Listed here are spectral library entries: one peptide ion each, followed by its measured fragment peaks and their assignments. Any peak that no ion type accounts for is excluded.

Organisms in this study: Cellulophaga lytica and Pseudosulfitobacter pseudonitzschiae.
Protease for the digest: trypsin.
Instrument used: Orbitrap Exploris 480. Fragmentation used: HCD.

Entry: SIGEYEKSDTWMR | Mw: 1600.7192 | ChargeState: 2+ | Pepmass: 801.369
m/z	Intensity	Annotation
136.076	11.8	immonium Y
173.129	70.7	a2
175.119	14.2	y1
187.071	9.0	int GE
201.123	23.7	b2
240.134	5.9	b3-H2O
258.145	18.3	b3
265.119	2.9	int EY-CO
289.132	2.3	y2-NH3
293.114	8.6	int EY
300.154	2.1	int IGE
306.159	4.8	y2
350.135	11.2	int GEY
359.193	7.8	a4
369.177	4.3	b4-H2O
387.188	16.7	b4
421.211	2.0	int YEK
462.224	6.6	y7²⁺
479.178	5.5	int GEYE
492.240	5.7	y3
517.739	2.2	y8-H2O²⁺
522.257	5.0	a5
526.744	3.2	y8²⁺
532.240	3.6	b5-H2O
550.252	4.6	b5
593.287	34.0	y4
608.277	28.3	y9²⁺
661.283	3.1	b6-H2O
663.795	5.3	y10-H2O²⁺
672.798	11.2	y10²⁺
679.295	4.7	b6
692.304	6.7	y11-H2O²⁺
701.309	100.0	y11²⁺
708.315	14.7	y5
757.851	13.3	y12²⁺
777.333	2.0	y6-H2O
792.362	17.8	precursor-H2O²⁺
795.346	66.8	y6
807.388	2.5	b7
894.426	3.4	b8
906.415	2.2	y7-NH3
923.441	56.2	y7
1009.449	10.7	b9
1034.475	4.4	y8-H2O
1052.484	53.3	y8
1198.524	2.2	y9-NH3
1215.548	50.7	y9
1344.601	7.4	y10
1383.607	4.0	y11-H2O
1384.590	3.6	y11-NH3
1401.612	51.6	y11
How sure: 99%